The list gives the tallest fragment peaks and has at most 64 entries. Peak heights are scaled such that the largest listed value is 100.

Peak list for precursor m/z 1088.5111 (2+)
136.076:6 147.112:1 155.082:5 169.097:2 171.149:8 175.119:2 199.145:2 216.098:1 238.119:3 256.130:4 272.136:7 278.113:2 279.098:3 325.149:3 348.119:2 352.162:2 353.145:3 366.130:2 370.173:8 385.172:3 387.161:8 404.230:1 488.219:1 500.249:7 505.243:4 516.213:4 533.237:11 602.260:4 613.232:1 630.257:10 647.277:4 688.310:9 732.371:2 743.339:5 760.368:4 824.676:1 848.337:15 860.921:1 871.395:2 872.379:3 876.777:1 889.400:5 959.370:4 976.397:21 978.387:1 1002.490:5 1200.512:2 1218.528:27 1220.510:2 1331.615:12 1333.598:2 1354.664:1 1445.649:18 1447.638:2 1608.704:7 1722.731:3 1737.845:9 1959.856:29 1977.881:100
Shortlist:
1) VVPGTNYNLEIQC[Carbamidomethyl]GMIDD[Dehydrated]R [very likely]
PTMs: carbamidomethylation on C13 and dehydration on D18 | Chemical formula: C92H146N26O31S2 | Error: -0.6 ppm | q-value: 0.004 | Protein's organism: Trypanosoma brucei | Measured neutral mass: 2175.008 Da
Fragment annotation: y1 175.119, y2 272.136, y3 387.161, y4 500.249, y6 688.310, y7 848.337, y8 976.397, y10 1218.528, y11 1331.615, y12 1445.649, y13 1608.704, y17 1977.881, b2 199.145, y8-NH3 959.370, y10-H2O 1200.512, y17-H2O 1959.856, a2 171.149, internal-PG 155.082, internal-TN 216.098, internal-PGT-H2O 238.119, internal-PGT 256.130, internal-NY 278.113, internal-PGTN 370.173, internal-NYNL 505.243, internal-PGTNY 533.237, internal-PGTNYN 647.277, immonium Y 136.076

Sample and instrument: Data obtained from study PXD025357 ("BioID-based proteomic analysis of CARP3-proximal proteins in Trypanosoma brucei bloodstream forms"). Organism(s): Trypanosoma brucei. Conditions of this sample: material: cells; time: bloodstream form. Proteins were proteolysed with trypsin. Instrument | Q Exactive. Processing: isotope clusters collapsed and converted to charge 1; other peaks left as measured.